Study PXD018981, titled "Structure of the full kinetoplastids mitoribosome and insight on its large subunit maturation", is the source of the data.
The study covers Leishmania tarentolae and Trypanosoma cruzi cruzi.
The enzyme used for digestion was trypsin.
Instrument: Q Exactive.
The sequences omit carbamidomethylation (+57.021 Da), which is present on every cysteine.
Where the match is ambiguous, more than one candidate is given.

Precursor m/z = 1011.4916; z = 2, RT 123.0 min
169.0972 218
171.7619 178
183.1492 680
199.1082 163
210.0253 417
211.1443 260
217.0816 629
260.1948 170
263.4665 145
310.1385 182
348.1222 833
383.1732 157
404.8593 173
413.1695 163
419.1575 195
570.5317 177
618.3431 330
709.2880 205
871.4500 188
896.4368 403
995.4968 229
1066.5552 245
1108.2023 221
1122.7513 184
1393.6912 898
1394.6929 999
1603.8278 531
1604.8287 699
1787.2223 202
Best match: TDMAPLPTEAVYDTEQLK
Est. probability: 99%
Calculated monoisotopic mass: 2020.9663 Da
Matched intensity: 74%
Cleavages seen: 9 of 17
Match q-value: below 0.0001
Protein: pyruvate dehydrogenase (acetyl-transferring) (LtaPh_1813400, A0A640KF87)
Position in protein: 31-48
Protein's organism: Leishmania tarentolae
Measured neutral mass: 2020.969 Da
Residues whose order the peaks leave open: T1-D2, P5-L6, P7-E9, Y12-D13, T14-Q16, L17-K18
Fragment matches: {"169.0972": "internal-AP", "183.1492": "internal-PL-CO", "199.1082": "internal-PT", "211.1443": "internal-PL", "217.0816": "b2", "260.1948": "y2", "348.1222": "b3", "419.1575": "b4", "618.3431": "y5", "896.4368": "y7", "995.4968": "y8", "1066.5552": "y9", "1393.6912": "y12", "1394.6929": "y12 isotope", "1603.8278": "y14", "1604.8287": "y14 isotope"}